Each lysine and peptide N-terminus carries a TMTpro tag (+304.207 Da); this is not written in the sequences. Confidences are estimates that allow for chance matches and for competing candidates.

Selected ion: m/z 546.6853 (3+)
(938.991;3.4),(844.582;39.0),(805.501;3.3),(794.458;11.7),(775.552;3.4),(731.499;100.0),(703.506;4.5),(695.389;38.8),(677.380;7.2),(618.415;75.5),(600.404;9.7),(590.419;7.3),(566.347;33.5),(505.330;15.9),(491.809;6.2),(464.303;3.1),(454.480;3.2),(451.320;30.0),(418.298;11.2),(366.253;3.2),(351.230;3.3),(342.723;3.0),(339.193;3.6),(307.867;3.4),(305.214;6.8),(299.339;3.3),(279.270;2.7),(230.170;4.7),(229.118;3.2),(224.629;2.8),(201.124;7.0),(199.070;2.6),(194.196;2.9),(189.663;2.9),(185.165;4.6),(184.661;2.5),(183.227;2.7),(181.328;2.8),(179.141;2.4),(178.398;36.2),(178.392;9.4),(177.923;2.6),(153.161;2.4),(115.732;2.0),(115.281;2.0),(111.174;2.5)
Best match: LSLLLVEDK
Chance of being right: 0.99
Chemical formula: C63[13C]14H134N12[15N]4O21
Monoisotopic mass: 1637.0261 Da
Precursor error: +4.9 ppm
Share of listed intensity explained: 76%
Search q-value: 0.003
Protein's organism: Saccharomyces cerevisiae
Neutral mass: 1637.034 Da
Order taken from the database: none
Identified fragments: 201.124 = int. SL | 229.118 = int. VE | 305.214 = cleaved tag | 339.193 = y3-H2O++ | 418.298 = b1 | 451.320 = y1 | 505.330 = b2 | 566.347 = y2 | 590.419 = a3 | 600.404 = b3-H2O | 618.415 = b3 | 677.380 = y3-H2O | 695.389 = y3 | 703.506 = a4 | 731.499 = b4 | 794.458 = y4 | 844.582 = b5

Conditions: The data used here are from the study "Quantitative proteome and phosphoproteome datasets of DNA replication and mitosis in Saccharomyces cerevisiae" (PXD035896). Taxon: Saccharomyces cerevisiae. Sample details: strain: W303; material: cells; genotype: wild type; medium: YEPD (yeast extract, peptone, glucose); method: TMT isobaric labelling. Peptides were generated by digestion with trypsin. Which fragmentation method? HCD.